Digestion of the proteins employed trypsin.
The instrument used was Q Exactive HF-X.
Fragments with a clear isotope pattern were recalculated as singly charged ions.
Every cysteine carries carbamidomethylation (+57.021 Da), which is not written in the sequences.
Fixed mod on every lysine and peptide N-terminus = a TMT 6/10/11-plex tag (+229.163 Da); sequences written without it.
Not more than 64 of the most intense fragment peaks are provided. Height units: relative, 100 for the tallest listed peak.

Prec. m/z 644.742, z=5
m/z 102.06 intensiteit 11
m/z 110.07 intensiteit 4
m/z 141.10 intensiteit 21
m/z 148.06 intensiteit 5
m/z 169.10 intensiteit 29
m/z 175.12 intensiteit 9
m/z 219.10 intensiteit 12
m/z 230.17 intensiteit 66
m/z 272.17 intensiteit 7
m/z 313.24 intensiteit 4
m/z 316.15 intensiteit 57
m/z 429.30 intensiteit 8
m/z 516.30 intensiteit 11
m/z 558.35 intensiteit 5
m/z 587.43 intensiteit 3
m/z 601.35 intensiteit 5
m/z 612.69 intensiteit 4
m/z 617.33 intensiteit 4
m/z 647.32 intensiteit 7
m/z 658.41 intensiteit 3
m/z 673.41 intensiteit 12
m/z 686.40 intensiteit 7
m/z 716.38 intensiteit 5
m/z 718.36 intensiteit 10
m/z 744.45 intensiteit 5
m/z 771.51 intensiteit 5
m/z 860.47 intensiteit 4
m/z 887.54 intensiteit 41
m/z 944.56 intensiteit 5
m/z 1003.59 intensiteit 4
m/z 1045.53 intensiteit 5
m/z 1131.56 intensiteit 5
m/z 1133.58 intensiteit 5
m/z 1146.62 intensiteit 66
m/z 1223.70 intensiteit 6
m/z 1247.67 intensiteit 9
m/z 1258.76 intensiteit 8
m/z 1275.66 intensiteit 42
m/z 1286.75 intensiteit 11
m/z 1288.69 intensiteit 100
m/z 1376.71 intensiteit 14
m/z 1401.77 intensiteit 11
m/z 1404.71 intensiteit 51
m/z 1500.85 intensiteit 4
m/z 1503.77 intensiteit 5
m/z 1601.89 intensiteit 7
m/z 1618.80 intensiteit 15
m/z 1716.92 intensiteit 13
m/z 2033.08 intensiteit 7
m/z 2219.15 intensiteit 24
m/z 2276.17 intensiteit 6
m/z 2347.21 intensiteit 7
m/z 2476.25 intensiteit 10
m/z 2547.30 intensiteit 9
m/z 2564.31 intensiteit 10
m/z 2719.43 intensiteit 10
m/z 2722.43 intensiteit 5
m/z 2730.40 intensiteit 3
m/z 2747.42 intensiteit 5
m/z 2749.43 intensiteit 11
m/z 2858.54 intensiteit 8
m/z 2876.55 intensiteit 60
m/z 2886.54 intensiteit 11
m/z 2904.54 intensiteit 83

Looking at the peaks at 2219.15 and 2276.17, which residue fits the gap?
Observed 57.02, residue mass 57.02, matched to glycine (G).

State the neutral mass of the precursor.
3218.674 Da, obtained as 5 × (m/z − 1.00728).

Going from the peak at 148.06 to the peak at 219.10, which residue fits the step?
That is a gap of 71.04, so it matches alanine (A) (residue mass 71.04).

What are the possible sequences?
KGAGDGSDEEVDGKADGAEAKPAE
Est. probability: 0.99

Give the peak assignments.
148.06: y1
219.10: y2
316.15: y3
673.41: y4
744.45: y5
1601.89: y12
1716.92: y13
587.43: b1
887.54: b5
944.56: b6
516.30: b7^2+
1146.62: b8
1275.66: b9
1404.71: b10
1503.77: b11
1618.80: b12
2033.08: b14
2219.15: b16
2276.17: b17
2347.21: b18
2476.25: b19
2547.30: b20
2904.54: b21
2886.54: b21-H2O
1247.67: a9
1376.71: a10
2876.55: a21
141.10: internal PA-CO
169.10: internal PA
429.30: internal KA
558.35: internal EAK
601.35: internal DGKA
102.06: immonium E
230.17: cleaved tag